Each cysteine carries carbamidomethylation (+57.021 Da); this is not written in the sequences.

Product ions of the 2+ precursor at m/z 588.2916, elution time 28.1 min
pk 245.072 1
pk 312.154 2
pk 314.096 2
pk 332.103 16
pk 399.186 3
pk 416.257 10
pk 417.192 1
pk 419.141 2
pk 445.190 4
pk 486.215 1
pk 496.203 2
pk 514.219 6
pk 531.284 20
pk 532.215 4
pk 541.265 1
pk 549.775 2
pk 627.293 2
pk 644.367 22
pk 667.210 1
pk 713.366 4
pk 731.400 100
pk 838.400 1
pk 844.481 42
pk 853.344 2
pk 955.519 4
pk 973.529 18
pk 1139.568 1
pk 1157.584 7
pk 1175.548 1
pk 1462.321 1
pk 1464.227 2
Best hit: SDELSLDQLR
Estimated confidence: confident, 99%
Elemental formula: C48H82N14O20
Cleavages seen: 6 of 9
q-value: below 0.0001
Taxon: Periconia digitata
Order taken from the database: S1-D2, Q8-R10
Fragment annotation: 731.400 -> y6 | 844.481 -> y7 | 644.367 -> y5 | 531.284 -> y4 | 973.529 -> y8 | 332.103 -> b3 | 416.257 -> y3 | 445.190 -> b4 | 955.519 -> y8-18 | 532.215 -> b5 | 627.293 -> b6-18 | 314.096 -> b3-18 | 417.192 -> a4

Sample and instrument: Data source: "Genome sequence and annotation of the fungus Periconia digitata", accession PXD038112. The specimen is from Periconia digitata. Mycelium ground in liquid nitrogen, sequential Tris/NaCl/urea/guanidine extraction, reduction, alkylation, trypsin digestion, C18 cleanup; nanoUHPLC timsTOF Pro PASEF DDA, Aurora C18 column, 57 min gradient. Sample details: strain: Y3 (CNCM I-4278); material: mycelium. The peptides come from proteins digested with trypsin. Mass spectrometer: timsTOF Pro.